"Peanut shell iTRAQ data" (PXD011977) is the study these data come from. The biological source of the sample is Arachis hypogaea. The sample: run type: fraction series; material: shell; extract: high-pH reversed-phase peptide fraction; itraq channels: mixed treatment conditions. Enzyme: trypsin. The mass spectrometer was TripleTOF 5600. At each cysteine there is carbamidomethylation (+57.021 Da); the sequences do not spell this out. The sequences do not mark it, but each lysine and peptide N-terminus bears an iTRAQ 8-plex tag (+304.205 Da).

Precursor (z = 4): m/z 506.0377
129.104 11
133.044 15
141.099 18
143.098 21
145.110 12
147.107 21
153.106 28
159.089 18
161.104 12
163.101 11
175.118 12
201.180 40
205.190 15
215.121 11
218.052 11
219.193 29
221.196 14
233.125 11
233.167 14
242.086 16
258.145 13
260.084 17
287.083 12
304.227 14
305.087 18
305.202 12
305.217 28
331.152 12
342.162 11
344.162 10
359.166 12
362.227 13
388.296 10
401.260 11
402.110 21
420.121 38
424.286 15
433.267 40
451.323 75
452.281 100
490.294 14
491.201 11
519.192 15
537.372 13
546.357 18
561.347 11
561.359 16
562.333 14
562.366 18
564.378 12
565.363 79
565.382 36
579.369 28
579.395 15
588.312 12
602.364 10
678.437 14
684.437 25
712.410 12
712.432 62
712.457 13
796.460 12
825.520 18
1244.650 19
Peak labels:
ion	m/z
y1	451.323
y2	579.369
y3	678.437
y6(2+)	490.294
b1	452.281
b2	565.363
b3	712.432
b4	825.520
b8	1244.650
a1	424.286
a2	537.372
a3	684.437
CGSD internal	420.121
immonium C(cam)	133.044
Possible peptides:
* FLFICGSDVVQK (99%)
Modified residues: only the fixed ones
Formula: C79[13C]14H149N21[15N]2O24S
Precursor mass error: -3.0 ppm
Matched intensity: 39%
Bonds covered: 9 of 11
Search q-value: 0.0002
Observed mass: 2020.122 Da
Residues whose order the peaks leave open: C5-G6, S7-D8